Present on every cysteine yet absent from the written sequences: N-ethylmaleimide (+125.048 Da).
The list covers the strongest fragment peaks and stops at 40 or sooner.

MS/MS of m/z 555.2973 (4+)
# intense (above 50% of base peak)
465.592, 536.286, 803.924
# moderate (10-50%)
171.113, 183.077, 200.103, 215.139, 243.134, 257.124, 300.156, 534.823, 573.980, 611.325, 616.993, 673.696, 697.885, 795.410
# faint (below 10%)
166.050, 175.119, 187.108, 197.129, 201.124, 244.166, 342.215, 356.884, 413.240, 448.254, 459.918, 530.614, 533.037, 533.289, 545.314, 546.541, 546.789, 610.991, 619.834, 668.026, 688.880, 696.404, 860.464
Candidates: {"AQGLEIPDPNDKRPTRPGTR": "fairly high"}
PTMs: none
Molecular formula: C93H156N32O31
Precursor error: -0.6 ppm
Backbone bonds with an ion: 8 of 19
Stretches of unproven order: A1-Q2, P7-D8, P9-D11, K12-T19
Fragment assignments:
internal-GL 171.113
y1 175.119
b2-17 183.077
b2 200.103
internal-LE-28 215.139
internal-LE 243.134
b3 257.124
internal-GLE 300.156
y9^3 356.884
internal-GLEI 413.240
y12^3 465.592
y9^2 534.823
y14^3 536.286
y15^3 573.980
internal-PNDKR 611.325
y16^3 616.993
y18^3 673.696
y12-18^2 688.880
y12^2 697.885
y14-17^2 795.410
y14^2 803.924
y15^2 860.464

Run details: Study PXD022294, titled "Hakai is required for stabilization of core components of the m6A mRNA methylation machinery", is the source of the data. The sample comes from Drosophila melanogaster. Recorded for this sample: strain: S2R+; material: cells; genotype: control knockdown (lacZ dsRNA). Enzymatic digestion was performed using trypsin. Instrument = Q Exactive Plus; fragmentation = HCD.